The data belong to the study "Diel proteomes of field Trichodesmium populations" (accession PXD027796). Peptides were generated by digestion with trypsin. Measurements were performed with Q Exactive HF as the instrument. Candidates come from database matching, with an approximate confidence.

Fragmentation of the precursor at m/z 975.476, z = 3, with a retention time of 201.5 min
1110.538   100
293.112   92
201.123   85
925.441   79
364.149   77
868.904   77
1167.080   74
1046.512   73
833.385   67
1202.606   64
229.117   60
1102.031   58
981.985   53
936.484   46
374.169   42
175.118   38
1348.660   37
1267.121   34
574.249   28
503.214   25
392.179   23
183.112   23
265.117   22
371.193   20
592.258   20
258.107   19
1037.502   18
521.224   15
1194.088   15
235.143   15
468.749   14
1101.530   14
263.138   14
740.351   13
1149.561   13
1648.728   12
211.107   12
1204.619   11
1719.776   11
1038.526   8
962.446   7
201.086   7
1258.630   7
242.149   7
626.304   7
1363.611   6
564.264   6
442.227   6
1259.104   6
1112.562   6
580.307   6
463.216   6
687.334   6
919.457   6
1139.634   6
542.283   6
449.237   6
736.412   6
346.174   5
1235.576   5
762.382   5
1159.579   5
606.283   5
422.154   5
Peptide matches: {"EVYEALQELLAGEVEAEDAERYIER": 0.99}
Monoisotopic mass: 2923.4087 Da
Measured neutral mass: 2923.406 Da
Assigned peaks: 175.118 -> y1; 580.307 -> y4; 736.412 -> y5; 936.484 -> y7; 468.749 -> y7(2+); 626.304 -> y10(2+); 740.351 -> y12(2+); 833.385 -> y14(2+); 868.904 -> y15(2+); 925.441 -> y16(2+); 981.985 -> y17(2+); 1046.512 -> y18(2+); 1110.538 -> y19(2+); 1167.080 -> y20(2+); 1202.606 -> y21(2+); 1267.121 -> y22(2+); 1348.660 -> y23(2+); 229.117 -> b2; 392.179 -> b3; 521.224 -> b4; 592.258 -> b5; 962.446 -> b8; 919.457 -> y7-NH3; 1363.611 -> y11-NH3; 1648.728 -> y14-NH3; 1719.776 -> y15-NH3; 1037.502 -> y18-H2O(2+); 1101.530 -> y19-H2O(2+); 1102.031 -> y19-NH3(2+); 1194.088 -> y21-NH3(2+); 211.107 -> b2-H2O; 374.169 -> b3-H2O; 503.214 -> b4-H2O; 574.249 -> b5-H2O; 687.334 -> b6-H2O; 201.123 -> a2; 564.264 -> a5; 201.086 -> internal-EA; 235.143 -> internal-VY-CO; 242.149 -> internal-LQ; 258.107 -> internal-QE; 263.138 -> internal-VY; 265.117 -> internal-YE-CO; 293.112 -> internal-YE; 364.149 -> internal-YEA; 371.193 -> internal-LQE; 442.227 -> internal-EALQ; 463.216 -> internal-VYEA